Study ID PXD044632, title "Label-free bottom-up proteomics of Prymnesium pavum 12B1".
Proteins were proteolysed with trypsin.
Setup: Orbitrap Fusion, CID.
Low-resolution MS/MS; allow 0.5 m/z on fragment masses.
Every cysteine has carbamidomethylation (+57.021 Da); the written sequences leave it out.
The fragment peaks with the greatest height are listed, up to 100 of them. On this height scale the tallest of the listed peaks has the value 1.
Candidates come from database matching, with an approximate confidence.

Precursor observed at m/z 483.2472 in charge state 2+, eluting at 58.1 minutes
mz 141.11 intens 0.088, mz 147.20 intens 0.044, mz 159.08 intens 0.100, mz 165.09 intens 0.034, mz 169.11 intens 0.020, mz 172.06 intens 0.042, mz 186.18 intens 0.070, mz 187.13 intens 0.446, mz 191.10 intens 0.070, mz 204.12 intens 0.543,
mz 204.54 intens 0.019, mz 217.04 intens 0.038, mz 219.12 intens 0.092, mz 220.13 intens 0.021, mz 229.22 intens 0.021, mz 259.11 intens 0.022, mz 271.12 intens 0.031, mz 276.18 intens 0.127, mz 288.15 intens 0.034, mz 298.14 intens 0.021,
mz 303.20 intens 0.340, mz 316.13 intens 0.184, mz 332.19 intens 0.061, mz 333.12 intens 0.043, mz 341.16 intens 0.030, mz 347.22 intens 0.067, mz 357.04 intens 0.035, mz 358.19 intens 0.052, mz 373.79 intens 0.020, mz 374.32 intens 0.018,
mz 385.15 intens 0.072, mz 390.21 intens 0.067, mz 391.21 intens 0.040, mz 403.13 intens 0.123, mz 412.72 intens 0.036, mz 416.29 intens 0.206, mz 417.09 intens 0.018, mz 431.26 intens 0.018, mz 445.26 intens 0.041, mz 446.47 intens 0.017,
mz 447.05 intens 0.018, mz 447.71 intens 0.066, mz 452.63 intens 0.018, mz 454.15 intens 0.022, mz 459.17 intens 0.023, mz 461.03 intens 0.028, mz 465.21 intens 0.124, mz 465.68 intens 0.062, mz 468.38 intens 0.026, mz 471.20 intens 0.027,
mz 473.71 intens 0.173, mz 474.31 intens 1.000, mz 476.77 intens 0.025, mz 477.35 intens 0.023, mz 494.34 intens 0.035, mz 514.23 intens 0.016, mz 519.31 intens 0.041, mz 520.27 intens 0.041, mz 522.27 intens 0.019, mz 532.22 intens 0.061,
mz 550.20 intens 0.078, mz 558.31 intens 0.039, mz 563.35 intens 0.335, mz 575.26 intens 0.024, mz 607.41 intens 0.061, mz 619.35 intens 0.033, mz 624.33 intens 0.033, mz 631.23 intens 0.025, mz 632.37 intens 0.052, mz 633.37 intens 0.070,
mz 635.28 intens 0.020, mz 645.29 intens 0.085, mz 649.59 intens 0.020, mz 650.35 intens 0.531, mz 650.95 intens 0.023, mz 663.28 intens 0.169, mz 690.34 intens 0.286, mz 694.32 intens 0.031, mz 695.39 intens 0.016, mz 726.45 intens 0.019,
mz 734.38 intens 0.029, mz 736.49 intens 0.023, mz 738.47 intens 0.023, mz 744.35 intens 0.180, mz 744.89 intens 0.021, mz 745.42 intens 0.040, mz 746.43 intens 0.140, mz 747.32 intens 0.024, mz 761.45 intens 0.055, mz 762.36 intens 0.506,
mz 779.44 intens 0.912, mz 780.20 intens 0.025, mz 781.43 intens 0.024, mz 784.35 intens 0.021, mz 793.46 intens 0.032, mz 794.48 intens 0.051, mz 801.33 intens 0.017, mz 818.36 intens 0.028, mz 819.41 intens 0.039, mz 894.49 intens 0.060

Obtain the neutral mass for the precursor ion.
M = (m/z − 1.00728) × 2 = 964.480 Da.

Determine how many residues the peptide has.
Length: 9 residues.

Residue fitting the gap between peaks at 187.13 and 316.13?
Gap 129.00: glutamate (E), residue mass 129.04.

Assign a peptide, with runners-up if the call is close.
ADESFLVGK - 99%

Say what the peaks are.
147.20 is y1 | 159.08 is a2 | 169.11 is b2-H2O | 187.13 is b2 | 204.12 is y2 | 288.15 is a3 | 298.14 is b3-H2O | 303.20 is y3 | 316.13 is b3 | 385.15 is b4-H2O | 403.13 is b4 | 416.29 is y4 | 474.31 is prec-H2O^2 | 532.22 is b5-H2O | 550.20 is b5 | 563.35 is y5 | 632.37 is y6-H2O | 633.37 is y6-NH3 | 645.29 is b6-H2O | 650.35 is y6 | 663.28 is b6 | 744.35 is b7-H2O | 761.45 is y7-H2O | 762.36 is b7 | 779.44 is y7 | 801.33 is b8-H2O | 819.41 is b8 | 894.49 is y8